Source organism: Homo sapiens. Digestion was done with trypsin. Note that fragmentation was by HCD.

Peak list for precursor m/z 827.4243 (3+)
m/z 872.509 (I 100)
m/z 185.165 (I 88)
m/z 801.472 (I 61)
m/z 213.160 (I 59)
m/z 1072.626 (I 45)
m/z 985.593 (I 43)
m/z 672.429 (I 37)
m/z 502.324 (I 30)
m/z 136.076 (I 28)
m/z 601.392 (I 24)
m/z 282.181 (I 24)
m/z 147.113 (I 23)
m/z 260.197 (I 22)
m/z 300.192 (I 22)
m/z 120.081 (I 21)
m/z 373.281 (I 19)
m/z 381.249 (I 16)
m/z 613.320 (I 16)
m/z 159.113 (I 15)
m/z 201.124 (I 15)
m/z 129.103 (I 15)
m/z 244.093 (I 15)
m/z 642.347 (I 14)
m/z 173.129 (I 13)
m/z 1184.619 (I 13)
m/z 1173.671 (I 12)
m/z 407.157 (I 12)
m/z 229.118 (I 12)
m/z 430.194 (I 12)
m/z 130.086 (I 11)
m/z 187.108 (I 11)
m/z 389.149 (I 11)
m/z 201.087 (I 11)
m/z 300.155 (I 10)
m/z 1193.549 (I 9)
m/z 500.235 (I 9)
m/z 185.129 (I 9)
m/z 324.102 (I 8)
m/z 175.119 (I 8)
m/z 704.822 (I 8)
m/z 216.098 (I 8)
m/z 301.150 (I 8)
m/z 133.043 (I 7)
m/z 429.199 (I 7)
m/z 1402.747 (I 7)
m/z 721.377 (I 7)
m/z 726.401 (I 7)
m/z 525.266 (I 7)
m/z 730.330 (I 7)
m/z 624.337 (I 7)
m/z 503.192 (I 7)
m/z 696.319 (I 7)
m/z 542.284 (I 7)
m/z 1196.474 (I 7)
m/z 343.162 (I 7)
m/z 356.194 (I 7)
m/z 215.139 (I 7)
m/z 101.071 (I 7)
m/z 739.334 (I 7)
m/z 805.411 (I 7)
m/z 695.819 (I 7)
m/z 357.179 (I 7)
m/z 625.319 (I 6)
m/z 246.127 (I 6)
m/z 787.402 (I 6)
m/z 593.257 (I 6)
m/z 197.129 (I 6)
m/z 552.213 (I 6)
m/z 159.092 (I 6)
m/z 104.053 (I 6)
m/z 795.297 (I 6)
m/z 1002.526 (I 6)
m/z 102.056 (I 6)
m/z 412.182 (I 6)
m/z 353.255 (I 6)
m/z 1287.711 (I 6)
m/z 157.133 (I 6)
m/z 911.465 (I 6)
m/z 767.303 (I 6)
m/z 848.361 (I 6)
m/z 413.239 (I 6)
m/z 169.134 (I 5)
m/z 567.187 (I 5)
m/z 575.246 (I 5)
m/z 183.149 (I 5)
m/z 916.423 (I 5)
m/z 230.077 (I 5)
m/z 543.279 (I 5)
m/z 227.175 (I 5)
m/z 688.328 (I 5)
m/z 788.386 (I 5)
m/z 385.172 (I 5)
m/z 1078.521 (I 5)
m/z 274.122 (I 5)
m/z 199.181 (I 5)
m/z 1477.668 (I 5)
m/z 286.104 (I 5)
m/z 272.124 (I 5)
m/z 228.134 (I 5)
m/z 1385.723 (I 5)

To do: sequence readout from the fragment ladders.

Precursor neutral mass is 2479.251 Da (m/z 827.4243, charge state 3+).

y ions, from the C-terminus, starting at water plus a proton (19.018):
y1 147.113: +128.095 = K
y2 260.197: +113.084 = L/I
y3 373.281: +113.084 = L/I
y4 502.324: +129.043 = E
y5 601.392: +99.068 = V
y6 672.429: +71.037 = A
y7 801.472: +129.043 = E
y8 872.509: +71.037 = A
y9 985.593: +113.084 = L/I
y10 1072.626: +87.033 = S
y11 1173.671: +101.045 = T
y12 1287.711: +114.040 = N
y13 1402.747: +115.036 = D
Step from the final y ion to the whole peptide (MH+): 1077.51 = a stretch of undetermined residues

b ladder (N-terminus first), start = proton (1.007):
b2 213.160: +212.153 = perhaps L/I + V (order unknown)
b3 300.192: +87.032 = S
b? 642.347: +342.155 = a stretch of undetermined residues
b? 805.411: +163.064 = Y
b? 1078.521: +273.110 = perhaps C(+57.02) + L/I, or S + W (order unknown)
b? 1193.549: +115.028 = D

Result: [212.153]S[342.155]Y[273.110]DNTSLAEAVELLK, incomplete where a mass is shown. Leu and Ile weigh the same, so both are written L.

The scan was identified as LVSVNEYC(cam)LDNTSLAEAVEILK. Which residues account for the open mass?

212.153 Da is LV, whose residues add up to 212.152.
342.155 Da is VNE, whose residues add up to 342.154.
273.110 Da is C(cam)L, whose residues add up to 273.115.
The whole peptide comes to 2479.252 Da, against 2479.251 measured.

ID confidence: almost certain, 99%
Assignments: 147.11 y1 +K, 260.20 y2 +L, 373.28 y3 +I, 502.32 y4 +E, 601.39 y5 +V, 672.43 y6 +A, 801.47 y7 +E, 872.51 y8 +A, 985.59 y9 +L, 1072.63 y10 +S, 1173.67 y11 +T, 1287.71 y12 +N, 1402.75 y13 +D, 213.16 b2 +LV, 300.19 b3 +S, 642.35 b6 +VNE, 805.41 b7 +Y, 1078.52 b9 +C(cam)L, 1193.55 b10 +D, 129.10 y1-H2O, 130.09 y1-NH3, 1385.72 y13-NH3, 282.18 b3-H2O, 381.25 b4-H2O, 624.34 b6-H2O, 625.32 b6-NH3, 787.40 b7-H2O, 788.39 b7-NH3, 1477.67 b13-H2O, 185.17 a2, 157.13 int LA-CO, 159.11 int VS-CO, 173.13 int SL-CO, 185.13 int LA, 187.11 int VS, 199.18 int IL-CO, 201.09 int AE, 201.12 int SL, 216.10 int NT, 227.18 int IL, 229.12 int LD, 230.08 int DN, 244.09 int NE, 246.13 int C(cam)L-CO, 272.12 int AEA, 274.12 int C(cam)L, 300.16 int EAV, 301.15 int SVN, 324.10 int YC(cam), 343.16 int VNE, 389.15 int C(cam)LD, 407.16 int NEY, 413.24 int AVEI, 429.20 int EAVE, 430.19 int SVNE, 503.19 int C(cam)LDN, 552.21 int YC(cam)LD, 567.19 int NEYC(cam), 102.06 imm. E, 133.04 imm. C(cam), 136.08 imm. Y